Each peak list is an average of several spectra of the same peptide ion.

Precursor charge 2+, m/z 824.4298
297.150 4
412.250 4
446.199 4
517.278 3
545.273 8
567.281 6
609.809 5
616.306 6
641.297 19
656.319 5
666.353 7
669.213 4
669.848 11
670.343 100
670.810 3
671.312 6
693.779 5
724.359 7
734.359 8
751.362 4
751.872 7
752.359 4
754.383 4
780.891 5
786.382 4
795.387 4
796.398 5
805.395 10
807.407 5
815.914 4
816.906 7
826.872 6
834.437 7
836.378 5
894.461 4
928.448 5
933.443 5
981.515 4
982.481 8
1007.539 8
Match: SITQHVEVIPHMEK
Match confidence: very strong, 99%
Formula: C72H118N20O22S
Bonds covered: 9 of 13
Order not shown by the fragments: T3-Q4, P10-E13
Explained peaks:
567.28,b5
609.81,y10(2+)
641.30,y5
666.35,b6
724.36,y12(2+)
751.36,b13(2+)
754.38,y6
780.89,y13(2+)
795.39,b7
815.91,precursor-17(2+)
894.46,b8
982.48,y8
1007.54,b9

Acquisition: The sample was taken from Zea mays. The experiment used CID for fragmentation.